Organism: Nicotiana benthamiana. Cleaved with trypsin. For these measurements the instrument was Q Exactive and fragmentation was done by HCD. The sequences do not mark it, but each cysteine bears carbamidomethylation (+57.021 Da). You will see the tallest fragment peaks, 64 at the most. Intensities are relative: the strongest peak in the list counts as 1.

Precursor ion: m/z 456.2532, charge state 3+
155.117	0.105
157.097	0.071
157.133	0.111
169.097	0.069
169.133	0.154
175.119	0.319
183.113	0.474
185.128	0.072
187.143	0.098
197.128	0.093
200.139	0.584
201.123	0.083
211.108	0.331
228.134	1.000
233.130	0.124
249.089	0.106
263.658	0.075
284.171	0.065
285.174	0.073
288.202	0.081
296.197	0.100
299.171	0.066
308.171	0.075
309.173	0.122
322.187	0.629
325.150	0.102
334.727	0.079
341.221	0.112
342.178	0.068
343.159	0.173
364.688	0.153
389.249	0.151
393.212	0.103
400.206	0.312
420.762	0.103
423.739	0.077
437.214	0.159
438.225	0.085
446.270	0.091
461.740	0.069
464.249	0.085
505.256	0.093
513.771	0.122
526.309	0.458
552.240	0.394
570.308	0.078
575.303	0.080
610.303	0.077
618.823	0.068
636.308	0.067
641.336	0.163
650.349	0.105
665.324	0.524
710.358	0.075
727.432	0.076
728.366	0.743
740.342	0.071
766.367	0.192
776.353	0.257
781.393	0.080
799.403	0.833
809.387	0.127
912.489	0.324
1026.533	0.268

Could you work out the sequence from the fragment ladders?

The precursor is at m/z 456.2532, its charge is 3+, and its neutral mass is 1365.738 Da.

The y series is read from the C-terminus and starts from water plus a proton (19.018):
y1 175.119: +156.101 = R
y2 288.202: +113.083 = L/I
y3 389.249: +101.047 = T
y4 526.309: +137.060 = H
y5 641.336: +115.027 = D
y6 728.366: +87.030 = S
y7 799.403: +71.037 = A
y8 912.489: +113.086 = L/I
y9 1026.533: +114.044 = N
From the end of the y ladder to the whole peptide (MH+): 340.21 = a stretch that the mass alone does not identify

For the b series, read from the N-terminus and start from a proton (1.007):
b2 228.134: +227.127 = a mass that would fit A + R, or L/I + N, or Q + V
b3 341.221: +113.087 = L/I

These singly charged ions give only part of the sequence: [gap 227.127]LNLASDHTLR. Read L as L or I.

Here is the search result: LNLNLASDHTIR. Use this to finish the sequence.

227.127: LN, 227.127 by calculation
Its calculated mass is 1365.736 Da, and the precursor gives 1365.738.

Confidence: 99%
Assigned peaks:
157.13: internal LA-28
175.12: y_1
185.13: internal LA
200.14: a_2
211.11: b_2-17
228.13: b_2
263.66: y_4^2
288.20: y_2
299.17: internal NLA
341.22: b_3
342.18: internal NLN
364.69: y_6^2
389.25: y_3
400.21: y_7^2
505.26: y_9-17^2
513.77: y_9^2
526.31: y_4
570.31: y_10^2
618.82: y_11-17^2
641.34: y_5
710.36: y_6-18
728.37: y_6
781.39: y_7-18
799.40: y_7
912.49: y_8
1026.53: y_9